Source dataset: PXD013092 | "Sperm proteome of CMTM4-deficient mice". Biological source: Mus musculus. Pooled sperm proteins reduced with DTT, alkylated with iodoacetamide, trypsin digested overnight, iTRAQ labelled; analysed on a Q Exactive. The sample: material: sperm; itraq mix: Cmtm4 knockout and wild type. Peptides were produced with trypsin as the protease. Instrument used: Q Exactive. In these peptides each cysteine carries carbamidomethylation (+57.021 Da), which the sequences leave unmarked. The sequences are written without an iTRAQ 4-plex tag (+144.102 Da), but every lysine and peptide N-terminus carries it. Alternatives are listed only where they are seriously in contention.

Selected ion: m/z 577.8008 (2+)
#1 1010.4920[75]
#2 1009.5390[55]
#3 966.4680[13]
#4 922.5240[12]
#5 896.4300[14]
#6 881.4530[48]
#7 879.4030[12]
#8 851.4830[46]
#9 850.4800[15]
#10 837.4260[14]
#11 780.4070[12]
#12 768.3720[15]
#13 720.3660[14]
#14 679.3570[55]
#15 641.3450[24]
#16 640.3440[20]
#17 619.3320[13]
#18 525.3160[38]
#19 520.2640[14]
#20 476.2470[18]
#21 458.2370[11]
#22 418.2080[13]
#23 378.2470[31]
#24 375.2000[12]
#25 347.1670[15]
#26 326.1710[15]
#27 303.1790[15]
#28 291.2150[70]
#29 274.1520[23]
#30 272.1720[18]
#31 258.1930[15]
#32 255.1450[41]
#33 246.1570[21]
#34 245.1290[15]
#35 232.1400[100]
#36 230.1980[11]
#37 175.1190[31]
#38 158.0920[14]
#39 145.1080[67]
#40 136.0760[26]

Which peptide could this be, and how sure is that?
ETTPFYPR, high, 99%

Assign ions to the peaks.
136.0760: imm. Y
145.1080: whole tag
158.0920: y1-NH3
175.1190: y1
246.1570: a1
255.1450: y2-NH3
272.1720: y2
274.1520: b1
375.2000: b2
418.2080: y3-NH3
458.2370: b3-H2O
476.2470: b3
679.3570: y5
720.3660: b5
780.4070: y6
881.4530: y7

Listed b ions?
b1, b2, b3 and b5.

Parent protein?
GDP-mannose 4,6 dehydratase (Gmds, Q8K0C9), residues 169 to 176.

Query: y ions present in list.
y1, y2, y5, y6 and y7.